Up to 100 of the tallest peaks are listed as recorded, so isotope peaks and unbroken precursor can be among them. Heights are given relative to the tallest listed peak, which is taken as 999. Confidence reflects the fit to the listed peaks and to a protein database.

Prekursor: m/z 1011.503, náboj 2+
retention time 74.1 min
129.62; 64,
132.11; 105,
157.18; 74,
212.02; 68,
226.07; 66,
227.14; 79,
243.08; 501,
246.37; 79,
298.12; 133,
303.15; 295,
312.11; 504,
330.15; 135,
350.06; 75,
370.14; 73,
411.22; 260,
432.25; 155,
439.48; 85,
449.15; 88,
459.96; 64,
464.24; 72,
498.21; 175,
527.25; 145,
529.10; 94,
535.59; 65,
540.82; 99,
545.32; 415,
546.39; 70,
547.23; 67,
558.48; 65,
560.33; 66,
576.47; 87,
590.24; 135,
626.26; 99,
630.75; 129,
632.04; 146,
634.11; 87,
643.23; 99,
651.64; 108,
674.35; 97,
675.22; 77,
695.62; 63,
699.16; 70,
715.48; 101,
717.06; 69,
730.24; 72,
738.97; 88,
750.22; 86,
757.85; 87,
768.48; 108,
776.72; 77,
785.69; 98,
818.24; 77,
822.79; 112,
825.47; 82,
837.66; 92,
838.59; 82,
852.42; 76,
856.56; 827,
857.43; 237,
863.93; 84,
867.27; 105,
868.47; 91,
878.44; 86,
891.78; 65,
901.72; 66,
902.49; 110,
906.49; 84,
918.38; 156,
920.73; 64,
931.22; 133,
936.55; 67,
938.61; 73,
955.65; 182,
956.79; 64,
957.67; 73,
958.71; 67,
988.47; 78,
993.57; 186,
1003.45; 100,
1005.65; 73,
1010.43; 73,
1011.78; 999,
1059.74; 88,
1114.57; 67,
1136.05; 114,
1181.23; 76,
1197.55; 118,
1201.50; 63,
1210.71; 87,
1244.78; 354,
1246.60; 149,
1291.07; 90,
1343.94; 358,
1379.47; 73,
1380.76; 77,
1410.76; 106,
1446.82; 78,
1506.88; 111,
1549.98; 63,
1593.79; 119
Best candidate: NQSVSYVC(+57.02)EVPTILEQR
Probability correct: 0.99
Modified residues: carbamidomethylation on C8; Molecular formula: C86H140N24O30S; Calculated mass: 2020.9888 Da; Matched intensity: 38%; Cleavages seen: 11 of 16; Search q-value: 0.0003; Precursor neutral mass: 2020.991 Da; Order taken from the database: N1-Q2, C8-E9, P11-I13, Q16-R17
Peak identities: b_2-NH3 at 226.07; b_2 at 243.08; y_2 at 303.15; b_3-H2O at 312.11; b_3 at 330.15; b_4-H2O at 411.22; y_3 at 432.25; b_5-H2O at 498.21; y_4 at 545.32; y_4 iso1 at 546.39; y_7 at 856.56; y_7 iso1 at 857.43; y_8 at 955.65; y_8 iso1 at 956.79; y_10 at 1244.78; b_11-NH3 at 1246.60; y_11 at 1343.94; y_12 at 1506.88; y_13 at 1593.79

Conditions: organism=Methylorubrum extorquens PA1. Sample details: strain: PA1; material: bacterial cells. Protein digestion was performed with trypsin. Mass spectrometer Orbitrap Fusion, fragmentation HCD. MS2 resolution: low (0.5 m/z tolerance).